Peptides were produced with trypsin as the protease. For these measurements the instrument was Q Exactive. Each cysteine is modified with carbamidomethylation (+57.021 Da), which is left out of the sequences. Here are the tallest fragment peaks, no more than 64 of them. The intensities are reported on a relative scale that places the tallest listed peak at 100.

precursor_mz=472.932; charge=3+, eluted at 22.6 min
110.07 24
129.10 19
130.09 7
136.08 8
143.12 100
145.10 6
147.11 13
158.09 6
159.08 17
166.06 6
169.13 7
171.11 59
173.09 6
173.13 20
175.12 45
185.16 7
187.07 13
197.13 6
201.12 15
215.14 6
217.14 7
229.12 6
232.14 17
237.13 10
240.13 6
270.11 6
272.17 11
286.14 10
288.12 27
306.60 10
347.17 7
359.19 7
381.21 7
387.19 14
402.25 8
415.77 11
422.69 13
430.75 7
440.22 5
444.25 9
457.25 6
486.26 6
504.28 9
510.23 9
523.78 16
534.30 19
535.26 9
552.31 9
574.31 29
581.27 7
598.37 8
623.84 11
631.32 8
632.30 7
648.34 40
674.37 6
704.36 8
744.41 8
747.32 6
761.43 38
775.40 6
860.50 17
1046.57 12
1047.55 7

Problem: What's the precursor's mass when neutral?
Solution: (m/z − 1.00728) × 3 = 1415.774 Da.

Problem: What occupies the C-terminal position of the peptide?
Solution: R, that is, arginine.

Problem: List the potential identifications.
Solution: AVVTGEVLNGSSKR (firm, 99%)

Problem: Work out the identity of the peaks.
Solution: 143.12 [a2]; 158.09 [y1-17]; 159.08 [internal TG]; 171.11 [b2]; 173.13 [internal VT-28]; 175.12 [y1]; 187.07 [internal GE]; 201.12 [internal VT]; 229.12 [internal EV]; 270.11 [internal TGE-18]; 286.14 [internal GEV]; 288.12 [internal TGE]; 387.19 [internal VTGE]; 430.75 [y8^2]; 523.78 [y10^2]; 534.30 [y5]; 574.31 [y11^2]; 623.84 [y12^2]; 631.32 [y6-17]; 648.34 [y6]; 744.41 [y7-17]; 761.43 [y7]; 860.50 [y8]

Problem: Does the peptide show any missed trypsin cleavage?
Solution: The missed-cleavage count is 1, with no cut after K13.

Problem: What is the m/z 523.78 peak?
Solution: The ion y10^2 accounts for m/z 523.78: the last 10 residues (GEVLNGSSKR), charge 2+.